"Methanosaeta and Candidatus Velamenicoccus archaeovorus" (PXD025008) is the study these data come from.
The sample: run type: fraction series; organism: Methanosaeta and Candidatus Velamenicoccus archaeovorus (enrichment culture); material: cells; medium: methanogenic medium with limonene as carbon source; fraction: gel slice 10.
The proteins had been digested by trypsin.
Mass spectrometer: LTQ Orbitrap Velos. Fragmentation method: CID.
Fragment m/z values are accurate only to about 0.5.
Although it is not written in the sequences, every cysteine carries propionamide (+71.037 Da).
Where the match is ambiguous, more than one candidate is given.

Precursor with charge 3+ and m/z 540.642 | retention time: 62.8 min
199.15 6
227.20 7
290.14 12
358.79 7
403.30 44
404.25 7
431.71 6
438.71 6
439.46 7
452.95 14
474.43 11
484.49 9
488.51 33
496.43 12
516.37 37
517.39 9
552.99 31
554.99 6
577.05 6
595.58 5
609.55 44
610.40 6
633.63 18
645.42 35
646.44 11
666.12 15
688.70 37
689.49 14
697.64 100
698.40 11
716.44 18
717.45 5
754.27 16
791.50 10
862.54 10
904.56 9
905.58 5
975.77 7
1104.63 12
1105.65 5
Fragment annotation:
y2	290.14
y3	403.30
y4	516.37
y5	645.42
y6	716.44
y6^2	358.79
y10^2	577.05
y11^2	633.63
y12^2	697.64
y13^2	754.27
b2	227.20
b7	791.50
b8	904.56
b8^2	452.95
b9	975.77
b9^2	488.51
b10	1104.63
b10^2	552.99
b11^2	609.55
b12^2	666.12
a2	199.15
y3 M+1	404.25
y4 M+1	517.39
y5 M+1	646.44
y6 M+1	717.45
b8 M+1	905.58
b10 M+1	1105.65
Best hit: LLQIHGELAEILDR (confident, 99%)
PTMs: none; Elemental formula: C72H122N20O22; Observed mass: 1618.904 Da; Residues the ladder does not order: H5-E7, D13-R14